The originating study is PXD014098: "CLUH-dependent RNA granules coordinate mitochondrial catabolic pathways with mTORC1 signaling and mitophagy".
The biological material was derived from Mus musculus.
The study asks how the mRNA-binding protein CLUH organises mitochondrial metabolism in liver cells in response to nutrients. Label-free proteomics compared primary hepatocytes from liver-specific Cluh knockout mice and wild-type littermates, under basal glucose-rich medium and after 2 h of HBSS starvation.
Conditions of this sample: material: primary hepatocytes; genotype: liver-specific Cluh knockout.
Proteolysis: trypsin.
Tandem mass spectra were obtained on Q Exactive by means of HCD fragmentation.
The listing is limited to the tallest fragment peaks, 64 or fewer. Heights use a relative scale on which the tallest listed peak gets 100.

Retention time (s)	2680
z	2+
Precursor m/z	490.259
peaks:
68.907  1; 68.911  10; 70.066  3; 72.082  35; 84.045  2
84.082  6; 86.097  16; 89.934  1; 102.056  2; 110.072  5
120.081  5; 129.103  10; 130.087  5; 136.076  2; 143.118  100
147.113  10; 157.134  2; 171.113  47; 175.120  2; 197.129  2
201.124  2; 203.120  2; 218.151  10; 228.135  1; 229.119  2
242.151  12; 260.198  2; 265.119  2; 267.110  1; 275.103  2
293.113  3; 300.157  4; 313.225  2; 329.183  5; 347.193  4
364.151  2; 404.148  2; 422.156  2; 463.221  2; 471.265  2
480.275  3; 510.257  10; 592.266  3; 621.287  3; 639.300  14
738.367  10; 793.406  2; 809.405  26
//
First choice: AVAVEYEAK (prob. 99%)
Modified residues: none; Molecular formula: C44H70N10O15; Monoisotopic mass: 978.5022 Da; Explained intensity: 84%; Protein's organism: Mus musculus; Neutral mass: 978.503 Da; Order taken from the database: A1-V2
Peak assignments:
* 143.118 = a2+
* 171.113 = b2+
* 72.082 = imm(V)
* 809.405 = y7+
* 639.300 = y5+
* 242.151 = b3+
* 738.367 = y6+
* 129.103 = y1-H2O+
* 147.113 = y1+
* 218.151 = y2+
* 510.257 = y4+
* 84.082 = imm(K-NH3)
* 130.087 = y1-NH3+
* 329.183 = y3-H2O+
* 347.193 = y3+
* 300.157 = AVE internal
* 293.113 = EY internal
* 621.287 = y5-H2O+
* 102.056 = imm(E)
* 136.076 = imm(Y)
* 422.156 = EYE internal
* 463.221 = AVEY internal
* 229.119 = VE internal
* 201.124 = y2-NH3+
* 84.045 = imm(E-H2O)
* 275.103 = EY-H2O internal
* 265.119 = EY-CO internal
* 404.148 = EYE-H2O internal
* 364.151 = YEA internal